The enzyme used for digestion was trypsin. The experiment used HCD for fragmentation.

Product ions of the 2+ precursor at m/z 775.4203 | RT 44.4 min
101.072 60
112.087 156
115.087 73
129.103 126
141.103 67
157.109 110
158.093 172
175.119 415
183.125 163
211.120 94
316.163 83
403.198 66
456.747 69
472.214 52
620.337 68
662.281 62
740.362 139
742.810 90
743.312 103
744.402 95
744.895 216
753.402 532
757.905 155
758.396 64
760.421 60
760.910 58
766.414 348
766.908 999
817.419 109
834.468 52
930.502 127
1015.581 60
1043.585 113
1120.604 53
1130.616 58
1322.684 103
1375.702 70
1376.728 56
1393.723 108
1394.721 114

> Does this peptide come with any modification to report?
No, there is none to report.

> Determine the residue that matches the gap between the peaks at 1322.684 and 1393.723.
The gap is 71.039, which matches alanine (A), residue mass 71.037.

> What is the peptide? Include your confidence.
RATTGTQTLLSSGTR [near certain]

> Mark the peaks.
101.072 (imm. Q); 112.087 (imm. R-17); 157.109 (y(1)-18); 158.093 (y(1)-17); 175.119 (y(1)); 211.120 (b(2)-17); 316.163 (y(3)-17); 403.198 (y(4)-17); 456.747 (b(9)-18^2); 620.337 (y(6)); 766.414 (parent-18^2); 766.908 (parent-17^2); 817.419 (b(8)); 834.468 (y(8)); 930.502 (b(9)); 1043.585 (b(10)); 1120.604 (y(11)); 1130.616 (b(11)); 1322.684 (y(13)); 1393.723 (y(14)); 1394.721 (y(14) 13C)

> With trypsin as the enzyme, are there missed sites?
The chain stayed uncut after R1, which makes 1.

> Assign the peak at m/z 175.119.
You are looking at y(1) at m/z 175.119, which corresponds to the last residue (R), charge 1+.